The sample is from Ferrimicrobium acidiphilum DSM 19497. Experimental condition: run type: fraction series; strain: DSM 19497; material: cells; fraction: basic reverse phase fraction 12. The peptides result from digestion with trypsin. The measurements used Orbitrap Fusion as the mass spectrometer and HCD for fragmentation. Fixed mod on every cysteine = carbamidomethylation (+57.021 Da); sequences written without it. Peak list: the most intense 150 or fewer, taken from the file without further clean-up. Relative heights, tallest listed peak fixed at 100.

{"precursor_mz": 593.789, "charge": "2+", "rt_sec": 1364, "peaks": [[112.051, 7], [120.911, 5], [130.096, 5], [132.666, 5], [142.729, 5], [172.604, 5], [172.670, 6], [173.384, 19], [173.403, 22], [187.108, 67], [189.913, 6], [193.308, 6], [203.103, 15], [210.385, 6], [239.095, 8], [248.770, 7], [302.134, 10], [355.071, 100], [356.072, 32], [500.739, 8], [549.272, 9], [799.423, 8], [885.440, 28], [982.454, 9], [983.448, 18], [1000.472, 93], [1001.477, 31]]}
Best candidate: SGNELRVEDPA
Match probability: 0.85
Alternatives: -
Modified residues: none | Elemental formula: C48H79N15O20 | Theoretical neutral mass: 1185.5626 Da | Cleavages seen: 4 of 10 | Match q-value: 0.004 | Neutral mass: 1185.563 Da | Order not fixed by the main ion series: S1-E4, L5-E8
Matched peaks: {"187.108": "y2", "302.134": "y3", "500.739": "b9 2+", "549.272": "b10 2+", "799.423": "y7", "885.440": "b8", "982.454": "b9-H2O", "983.448": "b9-NH3", "1000.472": "b9", "1001.477": "b9 iso1"}